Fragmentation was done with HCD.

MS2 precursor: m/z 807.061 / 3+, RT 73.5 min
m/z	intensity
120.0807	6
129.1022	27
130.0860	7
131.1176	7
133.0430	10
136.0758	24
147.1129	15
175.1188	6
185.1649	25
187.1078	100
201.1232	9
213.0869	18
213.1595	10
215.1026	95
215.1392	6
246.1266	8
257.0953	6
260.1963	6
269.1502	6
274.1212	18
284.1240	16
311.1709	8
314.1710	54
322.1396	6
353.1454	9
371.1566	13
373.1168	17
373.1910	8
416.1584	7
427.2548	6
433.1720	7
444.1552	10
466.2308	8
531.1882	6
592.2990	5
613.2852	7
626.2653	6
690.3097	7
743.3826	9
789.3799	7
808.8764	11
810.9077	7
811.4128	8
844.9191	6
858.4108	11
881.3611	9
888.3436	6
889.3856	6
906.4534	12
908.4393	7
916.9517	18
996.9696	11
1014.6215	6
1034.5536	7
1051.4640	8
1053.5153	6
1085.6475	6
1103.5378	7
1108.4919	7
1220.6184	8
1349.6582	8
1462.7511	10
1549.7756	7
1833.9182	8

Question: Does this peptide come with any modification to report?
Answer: Yes. Mods: carbamidomethylation on C5.

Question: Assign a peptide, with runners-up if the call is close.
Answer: DVVIC[Carbamidomethyl]PDASLEDAKKEGPYDVV (confidence 0.99)

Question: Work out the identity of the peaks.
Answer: immonium C(cam) at 133.0430, immonium Y at 136.0758, int(VI-CO) at 185.1649, a2 at 187.1078, int(SL) at 201.1232, int(PD) at 213.0869, int(VI) at 213.1595, b2 at 215.1026, int(IC[Carbamidomethyl]-CO) at 246.1266, int(IC[Carbamidomethyl]) at 274.1212, int(PDA) at 284.1240, b3 at 314.1710, int(PDAS) at 371.1566, int(C[Carbamidomethyl]PD) at 373.1168, int(VIC[Carbamidomethyl]) at 373.1910, b4 at 427.2548, int(GPYD) at 433.1720, int(C[Carbamidomethyl]PDA) at 444.1552, y5 at 592.2990, int(PDASLE) at 613.2852, y15++ at 810.9077, y15++ isotope at 811.4128, y8 at 906.4534, y17-NH3++ at 908.4393, y17++ at 916.9517, y18++ at 996.9696, y9 at 1034.5536, y19++ at 1053.5153, y11 at 1220.6184, y12 at 1349.6582, y13 at 1462.7511, y14 at 1549.7756